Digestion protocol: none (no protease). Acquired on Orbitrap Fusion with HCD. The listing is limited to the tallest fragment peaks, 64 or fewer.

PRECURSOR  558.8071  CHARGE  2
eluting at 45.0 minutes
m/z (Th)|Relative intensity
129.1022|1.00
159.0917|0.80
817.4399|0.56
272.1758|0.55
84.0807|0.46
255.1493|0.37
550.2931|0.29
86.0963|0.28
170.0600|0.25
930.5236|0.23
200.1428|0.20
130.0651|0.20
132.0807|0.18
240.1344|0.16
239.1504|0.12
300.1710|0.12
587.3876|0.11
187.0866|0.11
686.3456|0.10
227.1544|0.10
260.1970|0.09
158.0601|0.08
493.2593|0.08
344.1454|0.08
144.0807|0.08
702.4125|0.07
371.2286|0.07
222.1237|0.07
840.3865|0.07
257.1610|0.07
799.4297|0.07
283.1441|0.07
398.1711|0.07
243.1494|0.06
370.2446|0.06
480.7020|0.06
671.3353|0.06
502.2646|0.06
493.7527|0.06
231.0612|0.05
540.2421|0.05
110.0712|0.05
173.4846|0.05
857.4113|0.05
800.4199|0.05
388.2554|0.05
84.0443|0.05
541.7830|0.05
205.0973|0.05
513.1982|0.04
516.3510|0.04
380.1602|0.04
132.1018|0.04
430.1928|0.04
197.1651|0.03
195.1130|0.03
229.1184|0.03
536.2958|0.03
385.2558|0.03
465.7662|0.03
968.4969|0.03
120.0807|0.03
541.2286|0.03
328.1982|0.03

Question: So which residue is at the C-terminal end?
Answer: Leucine or isoleucine, i.e. L/I.

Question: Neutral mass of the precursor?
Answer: 1115.600 Da, i.e. (m/z − 1.00728) × 2.

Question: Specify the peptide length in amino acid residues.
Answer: Number of residues: 9.

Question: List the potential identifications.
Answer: WLDDAKQKL
Confidence in the match: 99%

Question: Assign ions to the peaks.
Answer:
84.0443,imm(Q-17)
84.0807,imm(K-17)
86.0963,imm(L/I)
132.1018,y1
159.0917,imm(W)
229.1184,int. LD
231.0612,int. DD
257.1610,int. KQ
260.1970,y2
272.1758,a2
300.1710,b2
328.1982,int. AKQ
344.1454,int. LDD
370.2446,y3-18
371.2286,y3-17
385.2558,int. KQK
388.2554,y3
430.1928,int. DDAK
465.7662,y8^2
493.2593,b8^2
516.3510,y4
550.2931,prec-17^2
587.3876,y5
702.4125,y6
799.4297,y7-18
800.4199,y7-17
817.4399,y7
840.3865,b7-17
857.4113,b7
930.5236,y8

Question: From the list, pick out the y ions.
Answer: y1, y2, y3, y4, y5, y6, y7 and y8.

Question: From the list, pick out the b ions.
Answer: b2, b7 and b8.